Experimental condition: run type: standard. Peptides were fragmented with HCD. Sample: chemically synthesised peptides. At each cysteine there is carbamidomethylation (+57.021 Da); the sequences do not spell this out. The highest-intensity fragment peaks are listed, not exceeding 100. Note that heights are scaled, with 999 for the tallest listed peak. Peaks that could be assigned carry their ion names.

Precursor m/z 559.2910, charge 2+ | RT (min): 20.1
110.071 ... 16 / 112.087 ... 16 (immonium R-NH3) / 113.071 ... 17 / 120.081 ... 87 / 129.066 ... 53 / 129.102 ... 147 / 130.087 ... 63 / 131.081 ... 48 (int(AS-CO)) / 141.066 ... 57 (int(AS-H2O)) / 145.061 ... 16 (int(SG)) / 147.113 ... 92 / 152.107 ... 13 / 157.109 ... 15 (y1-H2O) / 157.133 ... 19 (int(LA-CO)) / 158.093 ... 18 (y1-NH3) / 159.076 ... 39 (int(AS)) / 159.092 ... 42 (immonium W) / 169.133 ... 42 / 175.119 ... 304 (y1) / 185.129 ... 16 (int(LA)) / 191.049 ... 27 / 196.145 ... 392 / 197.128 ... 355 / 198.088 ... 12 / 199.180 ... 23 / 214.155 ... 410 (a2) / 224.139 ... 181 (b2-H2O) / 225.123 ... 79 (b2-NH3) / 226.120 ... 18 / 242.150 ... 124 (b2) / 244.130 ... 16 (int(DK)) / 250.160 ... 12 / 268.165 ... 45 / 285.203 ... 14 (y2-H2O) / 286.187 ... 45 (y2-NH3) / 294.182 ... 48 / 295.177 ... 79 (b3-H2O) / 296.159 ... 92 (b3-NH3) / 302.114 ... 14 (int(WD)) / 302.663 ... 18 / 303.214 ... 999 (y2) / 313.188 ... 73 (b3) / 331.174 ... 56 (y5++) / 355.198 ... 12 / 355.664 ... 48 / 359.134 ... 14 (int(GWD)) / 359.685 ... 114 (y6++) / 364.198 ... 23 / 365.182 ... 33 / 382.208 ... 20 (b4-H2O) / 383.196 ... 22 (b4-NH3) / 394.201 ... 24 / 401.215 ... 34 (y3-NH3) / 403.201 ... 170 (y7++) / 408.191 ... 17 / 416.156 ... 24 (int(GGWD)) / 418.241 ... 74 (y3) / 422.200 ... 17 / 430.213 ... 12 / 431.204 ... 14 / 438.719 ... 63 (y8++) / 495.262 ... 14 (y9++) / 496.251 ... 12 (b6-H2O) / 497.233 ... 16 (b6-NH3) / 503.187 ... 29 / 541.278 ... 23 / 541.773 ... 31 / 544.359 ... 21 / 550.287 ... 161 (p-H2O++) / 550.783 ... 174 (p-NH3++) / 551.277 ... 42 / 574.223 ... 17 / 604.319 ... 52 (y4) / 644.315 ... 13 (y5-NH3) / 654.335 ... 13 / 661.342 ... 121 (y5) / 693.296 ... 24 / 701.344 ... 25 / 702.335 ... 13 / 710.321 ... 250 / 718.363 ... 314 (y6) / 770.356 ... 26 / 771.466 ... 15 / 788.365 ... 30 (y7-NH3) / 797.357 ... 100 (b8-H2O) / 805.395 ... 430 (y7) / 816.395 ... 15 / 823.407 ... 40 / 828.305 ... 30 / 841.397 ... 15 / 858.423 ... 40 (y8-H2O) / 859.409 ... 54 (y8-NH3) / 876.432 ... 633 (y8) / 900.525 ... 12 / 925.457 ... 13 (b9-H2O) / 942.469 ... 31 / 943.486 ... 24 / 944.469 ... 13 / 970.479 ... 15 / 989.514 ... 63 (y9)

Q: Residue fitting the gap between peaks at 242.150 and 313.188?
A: Gap 71.038: alanine (A), residue mass 71.037.

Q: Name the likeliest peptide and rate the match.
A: QLASGGWDKR
Assignment confidence: high

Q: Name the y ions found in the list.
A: y1, y2, y3, y4, y5, y6, y7, y8 and y9.

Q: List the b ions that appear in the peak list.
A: b2 and b3.